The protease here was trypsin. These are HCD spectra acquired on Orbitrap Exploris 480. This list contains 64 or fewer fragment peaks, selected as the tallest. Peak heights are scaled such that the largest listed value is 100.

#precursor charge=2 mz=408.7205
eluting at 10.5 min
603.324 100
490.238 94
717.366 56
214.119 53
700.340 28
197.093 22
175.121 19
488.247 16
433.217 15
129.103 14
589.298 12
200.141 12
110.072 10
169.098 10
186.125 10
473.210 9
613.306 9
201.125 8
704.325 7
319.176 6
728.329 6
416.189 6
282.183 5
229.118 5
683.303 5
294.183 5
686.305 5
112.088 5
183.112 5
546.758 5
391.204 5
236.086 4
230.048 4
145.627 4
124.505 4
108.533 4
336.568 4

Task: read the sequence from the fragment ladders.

The precursor m/z of 408.7205 at charge 2+ translates to a neutral mass of 815.426 Da.

y ladder (C-terminus first), start = water + proton (19.018):
y1 175.121: +156.103 = R
y3 319.176: +144.055 = possibly G + S (order not shown)
y4 433.217: +114.041 = N
y5 490.238: +57.021 = G
y6 603.324: +113.086 = L/I
y7 717.366: +114.042 = N
Subtract the last y ion from the whole peptide (MH+): 99.07 = V

So far the sequence reads VNLGN<144.055>R, with masses in place of the unread parts. L = Leu or Ile.

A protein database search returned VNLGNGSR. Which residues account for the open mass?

Gap 144.055 -> GS (144.053)
The peptide's calculated mass is 815.425 Da.

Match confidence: very high
Identified fragments: 603.324: y6, 490.238: y5, 717.366: y7, 214.119: b2, 700.340: y7-NH3, 197.093: b2-NH3, 175.121: y1, 433.217: y4, 186.125: a2, 473.210: y5-NH3, 319.176: y3, 416.189: y4-NH3, 112.088: immonium R-NH3